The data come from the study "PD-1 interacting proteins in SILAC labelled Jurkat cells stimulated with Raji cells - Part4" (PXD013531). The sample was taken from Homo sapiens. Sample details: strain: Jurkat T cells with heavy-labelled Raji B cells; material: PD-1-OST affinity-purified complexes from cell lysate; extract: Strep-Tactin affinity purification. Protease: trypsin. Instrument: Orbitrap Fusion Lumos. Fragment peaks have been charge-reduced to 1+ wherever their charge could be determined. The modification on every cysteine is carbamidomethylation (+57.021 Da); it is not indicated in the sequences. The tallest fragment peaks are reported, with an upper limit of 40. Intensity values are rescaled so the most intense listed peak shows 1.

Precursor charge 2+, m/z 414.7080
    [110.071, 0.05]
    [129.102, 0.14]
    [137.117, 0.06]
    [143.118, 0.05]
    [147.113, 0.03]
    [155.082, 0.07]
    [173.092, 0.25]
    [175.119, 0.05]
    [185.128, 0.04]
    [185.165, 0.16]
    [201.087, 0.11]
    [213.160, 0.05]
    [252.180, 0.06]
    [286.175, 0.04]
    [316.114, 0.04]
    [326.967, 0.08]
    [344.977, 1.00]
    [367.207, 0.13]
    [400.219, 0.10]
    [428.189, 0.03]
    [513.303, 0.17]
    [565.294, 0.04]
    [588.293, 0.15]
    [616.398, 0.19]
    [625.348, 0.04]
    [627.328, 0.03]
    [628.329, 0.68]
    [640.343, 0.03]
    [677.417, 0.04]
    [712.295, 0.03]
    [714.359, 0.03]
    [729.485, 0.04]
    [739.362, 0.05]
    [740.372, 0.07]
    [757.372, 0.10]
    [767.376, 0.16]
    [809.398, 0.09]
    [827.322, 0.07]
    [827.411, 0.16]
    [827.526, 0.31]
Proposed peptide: AEDLNTR[Label:13C(6)15N(4)]
Conf.: 99%
Mods: a heavy SILAC label on R7
Monoisotopic mass: 827.4013 Da
Error: +0.2 ppm
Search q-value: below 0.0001
Assigned peaks:
- 628.329: y5
- 173.092: a2
- 513.303: y4
- 201.087: b2
- 757.372: y6
- 400.219: y3
- 739.362: y6-H2O
- 185.128: y1
- 316.114: b3
- 286.175: y2